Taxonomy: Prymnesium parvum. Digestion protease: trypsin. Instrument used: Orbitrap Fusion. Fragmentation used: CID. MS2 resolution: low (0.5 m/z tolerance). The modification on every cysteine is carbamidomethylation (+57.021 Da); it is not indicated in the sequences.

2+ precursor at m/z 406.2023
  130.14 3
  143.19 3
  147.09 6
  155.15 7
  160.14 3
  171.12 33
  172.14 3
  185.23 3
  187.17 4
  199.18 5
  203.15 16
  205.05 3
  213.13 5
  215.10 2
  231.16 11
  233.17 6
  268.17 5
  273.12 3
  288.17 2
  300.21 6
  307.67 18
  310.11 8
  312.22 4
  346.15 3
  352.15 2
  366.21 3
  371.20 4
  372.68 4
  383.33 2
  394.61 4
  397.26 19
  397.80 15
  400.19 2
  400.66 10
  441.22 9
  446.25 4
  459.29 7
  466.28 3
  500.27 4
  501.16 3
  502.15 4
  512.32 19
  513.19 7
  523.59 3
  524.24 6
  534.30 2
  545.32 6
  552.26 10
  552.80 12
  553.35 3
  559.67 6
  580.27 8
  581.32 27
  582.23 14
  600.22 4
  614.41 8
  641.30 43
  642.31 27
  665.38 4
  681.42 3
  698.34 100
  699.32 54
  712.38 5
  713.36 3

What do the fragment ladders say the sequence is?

Since the precursor at m/z 406.2023 has charge 2+, its neutral mass is 810.390 Da.

y ladder, read from the C-terminal end, beginning with water plus a proton (19.018):
y1 147.09: +128.07 = K/Q
y2 310.11: +163.02 = Y
y3 441.22: +131.11 = M
y4 512.32: +71.10 = A
y5 641.30: +128.98 = E
y6 698.34: +57.04 = G
From the final y ion to the whole peptide (MH+): 113.06 = L/I

b ladder, read from the N-terminal end, beginning with a proton (1.007):
b2 171.12: +170.11 = a gap that fits A + V, or G + L/I (order open)
b3 300.21: +129.09 = E
b4 371.20: +70.99 = A
b5 502.15: +130.95 = M
b6 665.38: +163.23 = Y
Subtracting water and the last b ion from MH+: 128.01 = K/Q

Assigned peptide IGEAMYK, theoretical mass 810.395 Da. These steps cannot tell L from I or K from Q.

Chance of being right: 99%
Fragment annotation: 147.09 y1, 310.11 y2, 441.22 y3, 512.32 y4, 641.30 y5, 698.34 y6, 171.12 b2, 300.21 b3, 371.20 b4, 502.15 b5, 665.38 b6, 130.14 y1-NH3, 143.19 a2, 397.26 p-H2O(2+), 513.19 y4 M+1, 699.32 y6 M+1